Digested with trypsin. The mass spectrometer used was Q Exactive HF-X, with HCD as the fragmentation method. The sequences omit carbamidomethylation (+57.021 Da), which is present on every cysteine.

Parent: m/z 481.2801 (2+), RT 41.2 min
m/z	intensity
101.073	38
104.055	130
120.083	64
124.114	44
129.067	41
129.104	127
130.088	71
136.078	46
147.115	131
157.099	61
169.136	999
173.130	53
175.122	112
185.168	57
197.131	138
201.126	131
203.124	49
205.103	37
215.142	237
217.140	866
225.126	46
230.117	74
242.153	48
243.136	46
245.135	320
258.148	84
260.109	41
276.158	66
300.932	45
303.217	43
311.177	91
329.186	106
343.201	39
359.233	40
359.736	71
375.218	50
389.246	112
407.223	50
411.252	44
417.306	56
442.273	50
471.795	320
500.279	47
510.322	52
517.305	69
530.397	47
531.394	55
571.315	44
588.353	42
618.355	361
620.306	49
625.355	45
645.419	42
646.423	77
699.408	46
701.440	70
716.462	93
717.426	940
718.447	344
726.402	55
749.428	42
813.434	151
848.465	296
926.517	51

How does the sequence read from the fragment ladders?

Precursor record: m/z 481.2801 | charge 2+ | neutral mass 960.546 Da.

The y ions, taken from the C-terminus, build up from water plus a proton (19.018):
y1 147.115: +128.097 = K
y2 276.158: +129.043 = E
y3 389.246: +113.088 = L/I
y4 517.305: +128.059 = Q
y5 618.355: +101.050 = T
y6 717.426: +99.071 = V
y7 848.465: +131.039 = M
MH+ exceeds the last y ion by 113.09, corresponding to L/I

LMVTQLEK, calculated mass 960.531 Da, is the peptide that was matched. Caveat: nothing in these steps tells L from I.

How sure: firm, 99%
Annotated peaks: {"imm(Q)": 101.073, "imm(M)": 104.055, "y(1)-18": 129.104, "y(1)-17": 130.088, "y(1)": 147.115, "internal VT-28": 173.130, "internal VT": 201.126, "internal LE-28": 215.142, "a(2)": 217.140, "internal LE-18": 225.126, "internal TQ": 230.117, "internal QL": 242.153, "internal LE": 243.136, "b(2)": 245.135, "y(2)-18": 258.148, "y(2)": 276.158, "internal VTQ-18": 311.177, "internal VTQ": 329.186, "internal TQL": 343.201, "y(3)": 389.246, "internal VTQL": 442.273, "y(4)-17": 500.279, "y(4)": 517.305, "y(5)": 618.355, "y(6)-18": 699.408, "y(6)": 717.426, "y(7)": 848.465}
Apparently also in the isolation window: VGTMGALSTDVHVR (3+), giving b(2) 157.099, y(1) 175.122, y(3) 411.252, y(4) 510.322, y(5) 625.355, y(6) 726.402, y(7) 813.434, y(8) 926.517